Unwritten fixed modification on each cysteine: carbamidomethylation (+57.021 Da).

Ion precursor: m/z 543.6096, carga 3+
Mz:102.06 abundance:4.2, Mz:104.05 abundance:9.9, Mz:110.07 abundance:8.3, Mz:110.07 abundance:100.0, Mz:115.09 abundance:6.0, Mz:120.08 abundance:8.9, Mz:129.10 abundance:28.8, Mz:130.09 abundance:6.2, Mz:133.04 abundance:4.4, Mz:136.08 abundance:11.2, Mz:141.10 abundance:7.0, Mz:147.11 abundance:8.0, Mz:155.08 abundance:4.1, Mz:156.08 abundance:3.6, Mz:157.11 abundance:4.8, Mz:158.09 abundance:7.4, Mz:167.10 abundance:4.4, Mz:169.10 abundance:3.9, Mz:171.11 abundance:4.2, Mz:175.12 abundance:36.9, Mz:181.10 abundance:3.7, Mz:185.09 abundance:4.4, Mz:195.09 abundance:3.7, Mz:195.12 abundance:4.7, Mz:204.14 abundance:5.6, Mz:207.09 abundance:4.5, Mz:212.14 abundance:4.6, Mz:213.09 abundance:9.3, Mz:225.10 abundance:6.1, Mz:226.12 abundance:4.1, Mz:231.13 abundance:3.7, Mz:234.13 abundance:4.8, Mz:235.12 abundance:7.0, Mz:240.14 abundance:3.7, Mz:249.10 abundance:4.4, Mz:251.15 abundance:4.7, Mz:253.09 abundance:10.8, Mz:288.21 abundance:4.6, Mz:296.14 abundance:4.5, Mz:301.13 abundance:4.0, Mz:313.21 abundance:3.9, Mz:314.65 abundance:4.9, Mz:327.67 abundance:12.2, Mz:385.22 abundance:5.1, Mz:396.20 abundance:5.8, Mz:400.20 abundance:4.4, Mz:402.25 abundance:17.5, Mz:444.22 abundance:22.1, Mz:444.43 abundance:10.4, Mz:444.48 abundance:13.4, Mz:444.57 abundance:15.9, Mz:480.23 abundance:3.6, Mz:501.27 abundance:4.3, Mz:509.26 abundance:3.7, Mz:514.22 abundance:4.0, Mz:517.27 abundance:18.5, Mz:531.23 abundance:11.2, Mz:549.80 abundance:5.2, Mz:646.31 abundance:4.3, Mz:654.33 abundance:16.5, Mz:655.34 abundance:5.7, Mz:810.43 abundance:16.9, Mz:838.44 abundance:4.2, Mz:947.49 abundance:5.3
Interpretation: MNERPPLHHDNLR (99%)
Mods: none
Precursor mass error: +4.2 ppm
Backbone bonds with an ion: 8 of 12
Source protein: Leukotriene-A4 hydrolase (CLF_103297, G7Y9I2)
Measured neutral mass: 1627.807 Da
Residues whose order the peaks leave open: M1-R4, P6-L7
What each peak is:
110.07: imm. H
175.12: y1
517.27: y4
402.25: y3
810.43: a7
654.33: y5
327.67: y5 2+
531.23: b4
253.09: internal HD
104.05: imm. M
158.09: y1-NH3
225.10: internal HD-CO
396.20: y6 2+
549.80: y9 2+
385.22: y3-NH3
314.65: b5 2+
157.11: y1-H2O
251.15: internal LH
195.12: internal PP
288.21: y2
400.20: internal NER
501.27: y8 2+
102.06: imm. E
838.44: b7
514.22: b4-NH3
480.23: internal HDNL

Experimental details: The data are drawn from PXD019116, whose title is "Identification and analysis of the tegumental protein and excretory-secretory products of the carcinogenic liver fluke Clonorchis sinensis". Species in the dataset: Rattus norvegicus and Clonorchis sinensis. For digestion, trypsin was used. These spectra were measured on LTQ Orbitrap Elite.